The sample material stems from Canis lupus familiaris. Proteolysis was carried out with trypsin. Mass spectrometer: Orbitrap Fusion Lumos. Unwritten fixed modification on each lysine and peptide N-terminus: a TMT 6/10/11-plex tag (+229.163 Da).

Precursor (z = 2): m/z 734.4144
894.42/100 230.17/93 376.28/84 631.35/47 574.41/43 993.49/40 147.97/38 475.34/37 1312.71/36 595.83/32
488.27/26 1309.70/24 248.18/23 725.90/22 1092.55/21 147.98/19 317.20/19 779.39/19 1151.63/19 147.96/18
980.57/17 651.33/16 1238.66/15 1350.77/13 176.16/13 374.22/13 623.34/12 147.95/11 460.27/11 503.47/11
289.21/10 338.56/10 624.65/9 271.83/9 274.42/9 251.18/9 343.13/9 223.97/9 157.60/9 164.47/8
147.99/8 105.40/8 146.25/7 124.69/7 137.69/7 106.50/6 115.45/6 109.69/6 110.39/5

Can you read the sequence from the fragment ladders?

Neutral mass 1466.814 Da (precursor m/z 734.4144, 2+).

y-ion series, C-terminus onward, starting at 19.018 (water plus a proton):
y1 376.28: +357.26 = K(+229.16)
y2 475.34: +99.06 = V
y3 574.41: +99.07 = V
y? 980.57: +406.16 = an unread stretch
y? 1151.63: +171.06 = a gap that could be G + N
From the final y ion to the full peptide (MH+): 316.19 = S with the terminal +229.16

From a start of one proton (1.007), the b ions read from the N-terminal end:
b1 317.20: +316.19 = S with the terminal +229.16
b2 374.22: +57.02 = G
b3 488.27: +114.05 = N
b4 651.33: +163.06 = Y
b5 779.39: +128.06 = Q
b6 894.42: +115.03 = D
b7 993.49: +99.07 = V
b8 1092.55: +99.06 = V
Last b ion to MH+ minus water: 357.26 = K(+229.16)

The peptide comes out as SGNYQDVVK, calculated mass 1466.813 Da.

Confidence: confident, 99%
Annotated peaks:
376.28 y1 +K
475.34 y2 +V
574.41 y3 +V
980.57 y6 +YQD
1151.63 y8 +GN
317.20 b1 +S
374.22 b2 +G
488.27 b3 +N
651.33 b4 +Y
779.39 b5 +Q
894.42 b6 +D
993.49 b7 +V
1092.55 b8 +V
289.21 a1
460.27 a3
623.34 a4
725.90 p-17(2+)
230.17 whole tag